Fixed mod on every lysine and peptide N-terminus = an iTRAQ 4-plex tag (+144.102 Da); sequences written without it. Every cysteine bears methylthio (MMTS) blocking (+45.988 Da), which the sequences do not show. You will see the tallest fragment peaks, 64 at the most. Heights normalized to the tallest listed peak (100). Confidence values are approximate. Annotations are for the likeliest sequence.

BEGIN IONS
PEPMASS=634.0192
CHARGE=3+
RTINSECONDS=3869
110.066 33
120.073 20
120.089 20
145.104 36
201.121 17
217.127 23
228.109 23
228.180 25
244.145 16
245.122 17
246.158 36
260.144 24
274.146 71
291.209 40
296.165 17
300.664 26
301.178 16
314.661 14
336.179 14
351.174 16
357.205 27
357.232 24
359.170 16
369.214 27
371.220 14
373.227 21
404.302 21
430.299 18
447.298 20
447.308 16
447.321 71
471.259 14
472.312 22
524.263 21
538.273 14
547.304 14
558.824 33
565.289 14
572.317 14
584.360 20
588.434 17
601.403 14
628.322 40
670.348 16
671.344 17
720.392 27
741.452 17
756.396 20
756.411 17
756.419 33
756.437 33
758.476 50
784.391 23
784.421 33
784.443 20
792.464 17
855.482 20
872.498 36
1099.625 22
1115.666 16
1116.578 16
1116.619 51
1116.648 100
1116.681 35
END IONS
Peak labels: 447.321 (y2), 758.476 (y5), 872.498 (y6), 1116.619 (y8), 558.824 (y8++), 274.146 (b1), 336.179 (b4++), 784.443 (b5), 741.452 (y5-NH3), 371.220 (y5-NH3++), 855.482 (y6-NH3), 246.158 (a1), 359.170 (internal PFN)
Best candidate: EIHFLPFNPVDKR
Probability: 90%
Precursor mass error: -13.3 ppm
Bond coverage: 6 of 12
Neutral mass: 1899.036 Da

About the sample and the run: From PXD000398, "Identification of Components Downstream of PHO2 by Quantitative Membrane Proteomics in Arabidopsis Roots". Sample source (organism): Arabidopsis thaliana. The digesting enzyme was trypsin. The measurements were made on TripleTOF 5600.